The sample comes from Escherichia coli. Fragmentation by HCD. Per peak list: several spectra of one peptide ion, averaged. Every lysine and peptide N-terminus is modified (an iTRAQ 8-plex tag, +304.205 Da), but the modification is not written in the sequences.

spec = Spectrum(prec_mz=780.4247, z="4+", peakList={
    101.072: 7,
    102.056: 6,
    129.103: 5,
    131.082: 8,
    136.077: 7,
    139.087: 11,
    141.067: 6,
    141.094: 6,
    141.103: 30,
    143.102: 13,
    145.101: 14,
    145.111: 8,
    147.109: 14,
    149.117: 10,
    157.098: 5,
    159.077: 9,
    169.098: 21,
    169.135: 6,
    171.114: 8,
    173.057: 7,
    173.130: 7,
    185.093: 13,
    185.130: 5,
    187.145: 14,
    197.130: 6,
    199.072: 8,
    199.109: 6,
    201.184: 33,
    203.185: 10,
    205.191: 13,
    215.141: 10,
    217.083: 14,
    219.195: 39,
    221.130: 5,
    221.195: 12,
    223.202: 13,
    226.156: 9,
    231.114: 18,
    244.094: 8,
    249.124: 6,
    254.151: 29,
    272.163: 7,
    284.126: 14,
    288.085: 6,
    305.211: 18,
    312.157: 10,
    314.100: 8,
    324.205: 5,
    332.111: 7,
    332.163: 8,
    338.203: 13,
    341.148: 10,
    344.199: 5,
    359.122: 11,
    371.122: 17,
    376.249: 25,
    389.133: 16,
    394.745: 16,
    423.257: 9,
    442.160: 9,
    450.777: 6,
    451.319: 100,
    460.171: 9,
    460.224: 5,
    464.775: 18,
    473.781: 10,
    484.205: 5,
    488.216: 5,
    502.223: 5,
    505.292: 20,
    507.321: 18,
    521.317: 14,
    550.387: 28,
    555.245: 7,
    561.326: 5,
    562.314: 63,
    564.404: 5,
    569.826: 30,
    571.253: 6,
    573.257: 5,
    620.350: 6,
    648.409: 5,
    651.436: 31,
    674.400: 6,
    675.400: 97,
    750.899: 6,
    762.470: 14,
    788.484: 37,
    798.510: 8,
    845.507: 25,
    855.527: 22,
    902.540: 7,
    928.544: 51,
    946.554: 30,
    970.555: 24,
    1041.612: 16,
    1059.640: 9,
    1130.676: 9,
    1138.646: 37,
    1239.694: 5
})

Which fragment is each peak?
102.056 is imm(E); 131.082 is internal GT-CO; 141.067 is internal GT-H2O; 141.103 is internal PA-CO; 159.077 is internal GT; 169.098 is internal PA; 171.114 is internal GI; 173.057 is internal GD; 185.130 is internal IA; 187.145 is internal TI-CO; 197.130 is internal TI-H2O; 199.072 is internal DT-H2O; 199.109 is internal TP; 215.141 is internal TI; 217.083 is internal DT; 221.130 is internal FT-CO; 231.114 is internal FT-H2O; 244.094 is internal AGD; 249.124 is internal FT; 254.151 is internal LGT-H2O; 272.163 is internal LGT; 284.126 is internal PAN[+0.9840]; 288.085 is internal GDD; 305.211 is intact tag; 314.100 is internal DDT-H2O; 332.111 is internal DDT; 341.148 is internal PAN[+0.9840]G; 359.122 is internal AGDD; 376.249 is b1; 389.133 is internal GDDT; 451.319 is y1; 488.216 is internal PAN[+0.9840]GF; 505.292 is b2; 550.387 is y2; 562.314 is b3; 569.826 is y8²⁺; 620.350 is y9²⁺; 651.436 is y3; 675.400 is b4; 788.484 is b5; 798.510 is y4; 845.507 is b6; 855.527 is y5; 928.544 is b7-H2O; 946.554 is b7; 970.555 is y6; 1059.640 is b8; 1130.676 is b9; 1138.646 is y8; 1239.694 is y9

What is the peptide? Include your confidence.
1. AEGILGTIAGDDTIFTTPAN[+0.9840]GFTVK	99%